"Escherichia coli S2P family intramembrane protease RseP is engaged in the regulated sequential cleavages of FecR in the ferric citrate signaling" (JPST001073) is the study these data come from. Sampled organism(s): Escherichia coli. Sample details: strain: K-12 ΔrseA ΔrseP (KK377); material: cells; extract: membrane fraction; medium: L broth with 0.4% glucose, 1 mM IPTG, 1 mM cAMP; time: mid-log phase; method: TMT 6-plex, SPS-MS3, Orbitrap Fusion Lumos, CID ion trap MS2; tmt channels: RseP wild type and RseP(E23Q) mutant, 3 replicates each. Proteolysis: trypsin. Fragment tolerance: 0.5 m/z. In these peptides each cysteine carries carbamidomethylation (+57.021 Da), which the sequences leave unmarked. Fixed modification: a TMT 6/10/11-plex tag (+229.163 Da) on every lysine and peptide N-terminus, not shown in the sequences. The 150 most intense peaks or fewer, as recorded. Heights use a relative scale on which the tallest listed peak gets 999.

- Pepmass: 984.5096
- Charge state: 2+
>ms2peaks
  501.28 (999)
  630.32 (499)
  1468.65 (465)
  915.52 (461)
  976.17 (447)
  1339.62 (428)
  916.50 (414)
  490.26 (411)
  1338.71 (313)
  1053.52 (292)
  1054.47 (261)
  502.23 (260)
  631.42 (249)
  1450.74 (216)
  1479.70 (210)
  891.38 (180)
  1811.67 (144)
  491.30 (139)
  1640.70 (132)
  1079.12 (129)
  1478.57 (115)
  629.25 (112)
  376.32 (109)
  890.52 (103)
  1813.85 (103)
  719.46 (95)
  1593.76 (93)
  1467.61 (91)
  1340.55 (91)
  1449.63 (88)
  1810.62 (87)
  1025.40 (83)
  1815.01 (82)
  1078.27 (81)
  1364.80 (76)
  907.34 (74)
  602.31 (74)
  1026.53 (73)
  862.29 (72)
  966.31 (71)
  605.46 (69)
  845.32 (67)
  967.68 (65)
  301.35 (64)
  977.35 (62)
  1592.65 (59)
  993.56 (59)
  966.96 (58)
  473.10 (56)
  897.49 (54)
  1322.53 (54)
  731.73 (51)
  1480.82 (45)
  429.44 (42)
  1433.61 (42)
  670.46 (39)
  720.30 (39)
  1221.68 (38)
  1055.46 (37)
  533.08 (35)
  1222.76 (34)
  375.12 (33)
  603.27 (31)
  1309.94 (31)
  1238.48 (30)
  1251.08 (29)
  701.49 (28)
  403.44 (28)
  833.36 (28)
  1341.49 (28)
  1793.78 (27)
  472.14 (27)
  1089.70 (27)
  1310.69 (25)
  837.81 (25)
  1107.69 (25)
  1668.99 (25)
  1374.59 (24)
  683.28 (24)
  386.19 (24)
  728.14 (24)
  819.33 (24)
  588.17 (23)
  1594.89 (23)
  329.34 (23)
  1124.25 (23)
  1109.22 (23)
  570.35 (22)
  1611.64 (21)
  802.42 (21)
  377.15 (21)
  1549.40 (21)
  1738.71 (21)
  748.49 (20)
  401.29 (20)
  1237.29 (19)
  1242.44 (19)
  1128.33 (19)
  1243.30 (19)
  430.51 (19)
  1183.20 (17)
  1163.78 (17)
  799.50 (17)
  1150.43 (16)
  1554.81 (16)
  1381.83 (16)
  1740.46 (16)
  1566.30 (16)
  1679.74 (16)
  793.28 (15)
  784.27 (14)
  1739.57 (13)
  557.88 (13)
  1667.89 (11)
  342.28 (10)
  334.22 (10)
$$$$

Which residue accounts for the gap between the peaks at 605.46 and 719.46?
The gap amounts to 114.00; the matching residue is asparagine (N) at residue mass 114.04.

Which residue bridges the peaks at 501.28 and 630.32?
Gap 129.04: glutamate (E), residue mass 129.04.

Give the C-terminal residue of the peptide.
That is lysine (K).

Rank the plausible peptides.
VGDEPYYPVNDNK (prob. 0.99)

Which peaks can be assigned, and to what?
301.35 is a1 | 329.34 is b1 | 376.32 is y1 | 377.15 is y1 M+1 | 386.19 is b2 | 490.26 is y2 | 491.30 is y2 M+1 | 501.28 is b3 | 502.23 is b3 M+1 | 602.31 is a4 | 605.46 is y3 | 630.32 is b4 | 631.42 is b4 M+1 | 719.46 is y4 | 720.30 is y4 M+1 | 890.52 is b6 | 897.49 is y6-18 | 915.52 is y6 | 1053.52 is b7 | 1221.68 is a9 | 1338.71 is y9 | 1449.63 is y10-18 | 1450.74 is y10-17 or a11 | 1467.61 is y10 | 1478.57 is b11 | 1592.65 is b12